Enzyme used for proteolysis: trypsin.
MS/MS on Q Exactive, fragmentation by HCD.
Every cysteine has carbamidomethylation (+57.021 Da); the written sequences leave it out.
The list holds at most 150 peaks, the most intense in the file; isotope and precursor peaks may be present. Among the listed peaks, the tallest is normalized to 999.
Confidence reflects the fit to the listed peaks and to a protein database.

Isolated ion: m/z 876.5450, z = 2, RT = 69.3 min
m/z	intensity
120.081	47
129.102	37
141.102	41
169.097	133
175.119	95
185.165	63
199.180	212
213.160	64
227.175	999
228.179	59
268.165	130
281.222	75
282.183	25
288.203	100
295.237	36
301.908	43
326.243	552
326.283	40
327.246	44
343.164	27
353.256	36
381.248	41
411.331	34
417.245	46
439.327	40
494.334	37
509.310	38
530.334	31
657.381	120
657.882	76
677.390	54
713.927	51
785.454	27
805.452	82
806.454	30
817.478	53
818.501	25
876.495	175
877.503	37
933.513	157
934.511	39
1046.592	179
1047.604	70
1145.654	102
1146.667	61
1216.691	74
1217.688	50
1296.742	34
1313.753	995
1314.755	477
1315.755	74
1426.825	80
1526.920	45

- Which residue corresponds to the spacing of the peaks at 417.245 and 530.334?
  The spacing of 113.089 matches leucine or isoleucine (L/I), whose residue mass is 113.084.

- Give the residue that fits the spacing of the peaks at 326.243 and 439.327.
  Here the gap is 113.084, a match for leucine or isoleucine (L/I) with its residue mass of 113.084.

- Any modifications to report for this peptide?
  Modifications to report: none.

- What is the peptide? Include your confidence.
  LLVLPAVLQQFIELR (confidence 99%)

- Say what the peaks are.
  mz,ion
227.175,b2
1313.753,y11
326.243,b3
1314.755,y11 iso1
199.180,a2
1046.592,y8
933.513,y7
169.097,PA internal
268.165,PAV internal
657.381,y11++
1145.654,y9
288.203,y2
175.119,y1
805.452,y6
1426.825,y12
657.882,y11++ iso1
1216.691,y10
1315.755,y11 iso2
1047.604,y8 iso1
213.160,LV internal
185.165,LV-CO internal
1146.667,y9 iso1
228.179,b2 iso1
677.390,y5
713.927,y12++
1217.688,y10 iso1
120.081,imm. F
417.245,y3
327.246,b3 iso1
141.102,PA-CO internal
381.248,VLPA internal
439.327,b4
934.511,y7 iso1
509.310,PAVLQ internal
411.331,a4
1296.742,y11-NH3
530.334,y4
806.454,y6 iso1

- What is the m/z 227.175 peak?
  Peak m/z 227.175 -> b2: the first 2 residues (LL), charge 1+.

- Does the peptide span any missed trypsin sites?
  Missed sites: 0.

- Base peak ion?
  m/z 227.175 corresponds to b2, i.e. the first 2 residues (LL), charge 1+.